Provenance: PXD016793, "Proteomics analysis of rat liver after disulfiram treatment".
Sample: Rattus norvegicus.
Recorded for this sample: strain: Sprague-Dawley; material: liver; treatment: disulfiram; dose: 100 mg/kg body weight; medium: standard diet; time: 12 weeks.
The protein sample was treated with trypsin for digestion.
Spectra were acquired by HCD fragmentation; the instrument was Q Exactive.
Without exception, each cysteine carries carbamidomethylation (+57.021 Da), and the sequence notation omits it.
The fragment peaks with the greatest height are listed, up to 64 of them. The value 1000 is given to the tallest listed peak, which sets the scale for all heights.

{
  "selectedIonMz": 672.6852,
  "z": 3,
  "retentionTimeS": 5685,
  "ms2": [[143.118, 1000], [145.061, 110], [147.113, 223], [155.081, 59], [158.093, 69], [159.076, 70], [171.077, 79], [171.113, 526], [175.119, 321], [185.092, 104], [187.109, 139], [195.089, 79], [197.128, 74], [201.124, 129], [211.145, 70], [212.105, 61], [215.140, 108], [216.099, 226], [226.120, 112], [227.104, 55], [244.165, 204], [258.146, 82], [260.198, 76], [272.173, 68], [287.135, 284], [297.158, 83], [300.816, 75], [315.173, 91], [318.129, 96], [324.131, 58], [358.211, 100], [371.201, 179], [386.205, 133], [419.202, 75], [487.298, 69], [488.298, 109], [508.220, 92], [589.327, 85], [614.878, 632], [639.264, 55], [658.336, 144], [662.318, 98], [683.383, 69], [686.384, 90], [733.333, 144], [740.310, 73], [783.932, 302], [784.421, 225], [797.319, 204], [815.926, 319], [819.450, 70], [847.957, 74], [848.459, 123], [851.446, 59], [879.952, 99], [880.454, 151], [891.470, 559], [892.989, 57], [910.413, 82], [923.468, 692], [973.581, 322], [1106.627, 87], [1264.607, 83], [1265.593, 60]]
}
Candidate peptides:
* AVSGAPLRPGTVLGTMEM[Oxidation]GR [fairly confident, 95%]
* AVSGAPLRPGTVLGTM[Oxidation]EMGR [doubtful, 5%]
Calculated mass: 2015.0292 Da
Intensity explained: 57%
Bonds covered: 12 of 19
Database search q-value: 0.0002
Protein: Aflatoxin B1 aldehyde reductase member 2 (Akr7a2, Q8CG45)
Species: Rattus norvegicus
Precursor neutral mass: 2015.034 Da
Annotation, taking the likeliest candidate:
a2: 143.118
y1-NH3: 158.093
b2: 171.113
y1: 175.119
internal SGA: 216.099
internal GAP: 226.120
b3: 258.146
b4-H2O: 297.158
a5: 358.211
b5: 386.205
y4: 508.220
y5: 639.264
y7-CH4SO: 733.333
y6: 740.310
y15-CH4SO²⁺: 783.932
y7: 797.319
y15²⁺: 815.926
b17²⁺: 819.450
y17-CH4SO²⁺: 847.957
y17-CH4SO²⁺ isotope: 848.459
y16²⁺: 851.446
y17²⁺: 879.952
y17²⁺ isotope: 880.454
y18-CH4SO²⁺: 891.470
y8: 910.413
y18²⁺: 923.468
b12: 1106.627
y12: 1264.607